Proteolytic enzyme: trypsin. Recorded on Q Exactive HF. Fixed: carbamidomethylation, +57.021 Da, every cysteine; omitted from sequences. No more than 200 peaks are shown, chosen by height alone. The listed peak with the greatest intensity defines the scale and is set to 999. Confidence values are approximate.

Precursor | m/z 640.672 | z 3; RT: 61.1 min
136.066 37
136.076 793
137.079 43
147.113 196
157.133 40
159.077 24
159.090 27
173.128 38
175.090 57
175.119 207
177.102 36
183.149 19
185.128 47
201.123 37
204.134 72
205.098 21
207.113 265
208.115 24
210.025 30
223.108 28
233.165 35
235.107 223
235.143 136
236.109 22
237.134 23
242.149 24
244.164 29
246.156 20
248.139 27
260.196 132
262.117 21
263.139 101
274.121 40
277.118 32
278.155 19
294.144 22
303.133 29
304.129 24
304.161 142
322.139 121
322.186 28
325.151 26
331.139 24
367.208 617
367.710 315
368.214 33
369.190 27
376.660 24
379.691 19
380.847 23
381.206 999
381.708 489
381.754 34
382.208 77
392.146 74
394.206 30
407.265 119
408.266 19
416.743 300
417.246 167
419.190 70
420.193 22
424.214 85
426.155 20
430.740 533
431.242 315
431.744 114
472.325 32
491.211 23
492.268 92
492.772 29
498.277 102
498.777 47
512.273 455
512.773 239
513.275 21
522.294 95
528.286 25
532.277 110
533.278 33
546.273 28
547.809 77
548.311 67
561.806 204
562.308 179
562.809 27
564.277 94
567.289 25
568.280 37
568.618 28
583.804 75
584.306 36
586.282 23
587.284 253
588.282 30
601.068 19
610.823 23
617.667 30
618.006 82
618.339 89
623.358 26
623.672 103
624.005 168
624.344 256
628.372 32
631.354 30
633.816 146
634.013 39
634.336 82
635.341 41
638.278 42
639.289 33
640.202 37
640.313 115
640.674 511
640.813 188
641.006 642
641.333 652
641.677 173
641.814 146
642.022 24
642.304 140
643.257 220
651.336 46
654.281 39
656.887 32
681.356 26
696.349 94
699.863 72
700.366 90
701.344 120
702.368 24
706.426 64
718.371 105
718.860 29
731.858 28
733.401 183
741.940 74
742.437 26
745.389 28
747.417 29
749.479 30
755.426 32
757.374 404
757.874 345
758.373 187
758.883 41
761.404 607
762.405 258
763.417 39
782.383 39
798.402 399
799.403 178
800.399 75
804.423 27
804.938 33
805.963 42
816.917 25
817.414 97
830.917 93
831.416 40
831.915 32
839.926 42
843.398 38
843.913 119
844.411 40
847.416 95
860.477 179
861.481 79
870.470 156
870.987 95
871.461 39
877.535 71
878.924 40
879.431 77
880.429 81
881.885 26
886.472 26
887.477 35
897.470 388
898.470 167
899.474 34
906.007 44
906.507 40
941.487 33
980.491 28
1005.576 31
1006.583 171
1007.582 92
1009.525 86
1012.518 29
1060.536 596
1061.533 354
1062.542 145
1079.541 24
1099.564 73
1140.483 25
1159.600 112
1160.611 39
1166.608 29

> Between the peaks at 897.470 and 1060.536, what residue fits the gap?
The observed gap, 163.066, agrees with the residue mass of tyrosine (Y), 163.063.

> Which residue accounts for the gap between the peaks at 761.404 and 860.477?
The peaks are 99.073 apart, matching valine (V) with residue mass 99.068.

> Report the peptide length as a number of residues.
It contains 15 residues.

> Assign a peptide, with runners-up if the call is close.
LQRPEHVYVFEDFLK
Reliability: high

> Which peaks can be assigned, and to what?
  381.21 b6^2+
  136.08 imm. Y
  641.01 precursor^3+ M+1
  761.40 b6
  1060.54 y8
  430.74 b7^2+
  640.67 precursor^3+
  381.71 b6^2+ M+1
  512.27 b8^2+
  757.37 b12^2+
  798.40 y6
  897.47 y7
  1061.53 y8 M+1
  757.87 b12^2+ M+1
  431.24 b7^2+ M+1
  762.41 b6 M+1
  624.34 b5
  512.77 b8^2+ M+1
  561.81 b9^2+
  147.11 y1
  758.37 b12^2+ M+2
  562.31 b9^2+ M+1
  860.48 b7
  799.40 y6 M+1
  898.47 y7 M+1
  1062.54 y8 M+2
  304.16 b5-17^2+
  235.14 int VY-28
  260.20 y2
  407.27 y3
  431.74 b7^2+ M+2
  1159.60 y9
  263.14 int VY
  522.29 y4
  830.92 b13^2+
  700.37 b11^2+ M+1
  861.48 b7 M+1
  382.21 b6^2+ M+2
  392.15 int FED
  699.86 b11^2+
  204.13 y3^2+
  651.34 y5
  137.08 imm. Y M+1
  839.93 y13^2+
  831.42 b13^2+ M+1
  1160.61 y9 M+1
  899.47 y7 M+2
  277.12 int FE
  831.92 b13^2+ M+2
  562.81 b9^2+ M+2
  242.15 b2
  491.21 int VFED
  237.13 int HV
  513.28 b8^2+ M+2
  408.27 y3 M+1